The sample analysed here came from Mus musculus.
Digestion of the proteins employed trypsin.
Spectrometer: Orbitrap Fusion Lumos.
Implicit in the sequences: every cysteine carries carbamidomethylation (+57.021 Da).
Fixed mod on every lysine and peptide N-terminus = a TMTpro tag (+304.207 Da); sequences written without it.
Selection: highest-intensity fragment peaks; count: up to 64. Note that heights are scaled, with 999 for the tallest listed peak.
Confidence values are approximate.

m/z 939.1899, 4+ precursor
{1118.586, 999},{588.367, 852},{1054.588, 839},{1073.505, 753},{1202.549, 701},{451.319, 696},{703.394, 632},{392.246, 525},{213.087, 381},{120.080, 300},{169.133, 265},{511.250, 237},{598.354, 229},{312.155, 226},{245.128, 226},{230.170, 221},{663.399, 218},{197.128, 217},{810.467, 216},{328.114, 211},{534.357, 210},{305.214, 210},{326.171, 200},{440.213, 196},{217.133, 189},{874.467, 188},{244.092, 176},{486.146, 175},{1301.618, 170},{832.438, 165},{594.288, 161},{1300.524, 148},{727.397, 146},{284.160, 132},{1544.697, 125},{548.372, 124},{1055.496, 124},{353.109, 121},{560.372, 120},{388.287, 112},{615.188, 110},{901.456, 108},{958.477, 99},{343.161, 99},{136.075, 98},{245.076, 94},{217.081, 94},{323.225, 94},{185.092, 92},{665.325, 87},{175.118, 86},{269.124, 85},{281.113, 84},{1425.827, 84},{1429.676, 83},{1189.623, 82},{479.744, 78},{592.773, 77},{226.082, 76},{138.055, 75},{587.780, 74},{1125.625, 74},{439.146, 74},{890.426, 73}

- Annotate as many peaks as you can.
  451.32 (y1); 598.35 (y2); 727.40 (y3); 874.47 (y4); 1118.59 (y6); 1189.62 (y7); 392.25 (b1); 588.37 (b3); 703.39 (b4); 832.44 (b5); 1300.52 (b9); 534.36 (y2-CH4SO); 663.40 (y3-CH4SO); 810.47 (y4-CH4SO); 1054.59 (y6-CH4SO); 1125.63 (y7-CH4SO); 901.46 (b6-H3PO4); 958.48 (b7-H3PO4); 1073.51 (b8-H3PO4); 1202.55 (b9-H3PO4); 1301.62 (b10-H3PO4); 1429.68 (b11-H3PO4); 1544.70 (b12-H3PO4); 560.37 (a3); 169.13 (internal PV-CO); 185.09 (internal DP-CO); 197.13 (internal PV); 213.09 (internal DP); 217.08 (internal DE-CO); 217.13 (internal PF-CO); 244.09 (internal QD); 245.08 (internal DE); 245.13 (internal PF); 312.16 (internal PVD); 326.17 (internal PVE); 328.11 (internal DPD); 343.16 (internal VQD); 440.21 (internal VQDP); 511.25 (internal PVENA); 120.08 (imm F); 305.21 (cleaved tag)

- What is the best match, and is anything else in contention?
  1. SPVDES(ph)GDEVQDPDVPVENATAPFFEM(ox)K [high, 99%]

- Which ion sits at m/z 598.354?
  The ion y2 gives the peak at m/z 598.354; it corresponds to the last 2 residues (MK), charge 1+.